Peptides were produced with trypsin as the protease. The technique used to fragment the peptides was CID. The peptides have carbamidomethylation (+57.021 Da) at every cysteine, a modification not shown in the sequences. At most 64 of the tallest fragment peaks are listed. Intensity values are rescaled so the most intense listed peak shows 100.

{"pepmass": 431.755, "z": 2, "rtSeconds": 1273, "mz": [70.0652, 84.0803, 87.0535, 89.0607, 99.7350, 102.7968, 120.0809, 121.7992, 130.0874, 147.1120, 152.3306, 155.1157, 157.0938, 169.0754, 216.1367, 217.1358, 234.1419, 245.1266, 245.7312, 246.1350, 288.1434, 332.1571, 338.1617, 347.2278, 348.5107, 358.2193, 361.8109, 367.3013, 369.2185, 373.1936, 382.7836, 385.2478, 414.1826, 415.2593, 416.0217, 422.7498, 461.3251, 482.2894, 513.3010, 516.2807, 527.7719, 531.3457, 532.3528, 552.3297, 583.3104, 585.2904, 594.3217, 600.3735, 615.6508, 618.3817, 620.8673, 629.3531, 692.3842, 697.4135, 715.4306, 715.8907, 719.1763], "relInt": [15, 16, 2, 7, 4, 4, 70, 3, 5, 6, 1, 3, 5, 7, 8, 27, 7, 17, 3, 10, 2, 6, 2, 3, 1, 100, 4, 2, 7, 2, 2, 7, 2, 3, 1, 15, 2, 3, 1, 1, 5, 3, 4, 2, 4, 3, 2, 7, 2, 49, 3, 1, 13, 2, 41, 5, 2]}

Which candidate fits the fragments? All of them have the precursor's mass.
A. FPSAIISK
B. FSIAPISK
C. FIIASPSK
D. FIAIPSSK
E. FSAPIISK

A, i.e. FPSAIISK. How many b and y ions does each candidate match? 11 for A, 7 for B, 5 for C, 5 for D and 7 for E.

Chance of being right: 98%
Annotated peaks: 70.0652 [P immonium] | 84.0803 [K-NH3 immonium] | 120.0809 [F immonium] | 130.0874 [y1-NH3] | 147.1120 [y1] | 216.1367 [y2-H2O] | 217.1358 [a2] | 234.1419 [y2] | 245.1266 [b2] | 332.1571 [b3] | 347.2278 [y3] | 358.2193 [y7^2] | 422.7498 [precursor-H2O^2] | 516.2807 [b5] | 531.3457 [y5] | 600.3735 [y6-H2O] | 618.3817 [y6] | 629.3531 [b6] | 697.4135 [y7-H2O] | 715.4306 [y7]